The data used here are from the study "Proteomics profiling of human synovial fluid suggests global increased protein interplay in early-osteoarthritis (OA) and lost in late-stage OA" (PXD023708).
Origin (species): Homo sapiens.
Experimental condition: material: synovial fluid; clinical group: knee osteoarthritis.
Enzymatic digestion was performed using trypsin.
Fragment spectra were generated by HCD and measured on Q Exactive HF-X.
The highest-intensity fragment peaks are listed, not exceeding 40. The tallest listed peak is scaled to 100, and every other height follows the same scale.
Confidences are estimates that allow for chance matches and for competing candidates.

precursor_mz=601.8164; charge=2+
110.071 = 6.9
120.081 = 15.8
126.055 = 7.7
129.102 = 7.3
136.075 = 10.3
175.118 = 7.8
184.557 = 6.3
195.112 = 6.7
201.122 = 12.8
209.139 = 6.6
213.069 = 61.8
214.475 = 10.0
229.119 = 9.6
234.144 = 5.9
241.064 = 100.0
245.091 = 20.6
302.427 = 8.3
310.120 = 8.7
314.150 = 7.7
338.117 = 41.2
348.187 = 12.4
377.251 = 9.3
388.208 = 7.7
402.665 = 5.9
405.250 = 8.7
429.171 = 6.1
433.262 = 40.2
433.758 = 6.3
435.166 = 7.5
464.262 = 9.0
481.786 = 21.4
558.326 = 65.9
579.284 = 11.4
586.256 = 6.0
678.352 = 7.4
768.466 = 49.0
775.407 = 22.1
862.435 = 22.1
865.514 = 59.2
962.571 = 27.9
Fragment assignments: 234.144: y2 +SK, 348.187: y3 +N, 558.326: y5 +PI, 768.466: y7 +PL, 865.514: y8 +P, 433.262: y8++, 962.571: y9 +P, 481.786: y9++, 241.064: b2 +C[+39.9949]P, 338.117: b3 +P, 435.166: b4 +P, 129.102: y1-H2O, 213.069: a2, 310.120: a3, 195.112: int. PP, 405.250: int. PPPL
Leading candidate: C[+39.9949]PPPPLPINSK (prob. 75%); or something else (prob. 25%)